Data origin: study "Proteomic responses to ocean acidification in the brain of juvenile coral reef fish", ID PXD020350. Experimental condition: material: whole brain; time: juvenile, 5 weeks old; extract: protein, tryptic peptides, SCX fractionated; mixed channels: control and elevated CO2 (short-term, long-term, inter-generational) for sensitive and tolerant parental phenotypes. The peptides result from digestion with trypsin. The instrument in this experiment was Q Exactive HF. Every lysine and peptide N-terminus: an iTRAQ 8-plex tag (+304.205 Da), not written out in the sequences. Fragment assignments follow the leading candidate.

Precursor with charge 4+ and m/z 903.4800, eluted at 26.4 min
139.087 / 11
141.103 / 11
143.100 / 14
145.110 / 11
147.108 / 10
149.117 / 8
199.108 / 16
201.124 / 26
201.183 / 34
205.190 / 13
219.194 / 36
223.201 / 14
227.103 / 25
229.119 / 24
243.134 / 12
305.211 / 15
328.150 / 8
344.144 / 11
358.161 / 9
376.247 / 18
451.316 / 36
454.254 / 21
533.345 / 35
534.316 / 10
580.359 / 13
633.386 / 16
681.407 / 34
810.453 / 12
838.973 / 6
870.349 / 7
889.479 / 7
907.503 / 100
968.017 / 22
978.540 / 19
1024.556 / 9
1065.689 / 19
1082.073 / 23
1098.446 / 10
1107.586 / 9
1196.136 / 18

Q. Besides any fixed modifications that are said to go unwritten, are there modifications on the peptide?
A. No, nothing to report.

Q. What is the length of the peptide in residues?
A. The peptide has 24 residues.

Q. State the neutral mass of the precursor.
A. 3609.891 Da; that is (m/z − 1.00728) times 4.

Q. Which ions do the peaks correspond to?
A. 199.108 [PE-CO internal]; 201.124 [ID-CO internal]; 227.103 [PE internal]; 229.119 [ID internal]; 243.134 [EI internal]; 305.211 [intact tag]; 328.150 [PET internal]; 344.144 [DID internal]; 358.161 [EID internal]; 376.247 [b1]; 451.316 [y1]; 454.254 [y5(2+)]; 533.345 [b5(2+)]; 534.316 [b3]; 580.359 [y2]; 633.386 [b4]; 681.407 [y3]; 810.453 [y4]; 838.973 [b10(2+)]; 889.479 [y5-H2O]; 907.503 [y5]; 968.017 [b12(2+)]; 978.540 [y6]; 1024.556 [b13(2+)]; 1065.689 [b5]; 1082.073 [b14(2+)]; 1107.586 [y7]; 1196.136 [b16(2+)]

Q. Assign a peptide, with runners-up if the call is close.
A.
1. ASAVKPQEQEEEIDIDLEAPETEK - confident, 99%